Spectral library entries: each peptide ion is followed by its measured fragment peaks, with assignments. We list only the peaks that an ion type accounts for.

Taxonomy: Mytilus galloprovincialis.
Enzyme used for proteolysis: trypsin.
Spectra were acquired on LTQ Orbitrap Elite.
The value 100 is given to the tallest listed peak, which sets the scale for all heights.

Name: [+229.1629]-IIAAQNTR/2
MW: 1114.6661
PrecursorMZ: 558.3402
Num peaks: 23
101.070 6 imm Q
112.087 6 imm R-NH3
158.092 12 y1-NH3+
175.119 29 y1+
230.170 100 cleaved tag
259.140 8 y2-NH3+
276.166 8 y2+
315.260 32 a1+
343.254 36 b1+
373.183 13 y3-NH3+
456.339 29 b2+
501.241 7 y4-NH3+
527.375 54 b3+
570.418 5 a4+
589.305 10 y5+
598.413 43 b4+
660.343 32 y6+
698.473 10 a5+
726.469 24 b5+
756.399 7 y7-NH3+
773.427 69 y7+
840.512 15 b6+
1115.674 16 p+
Reliability: 99%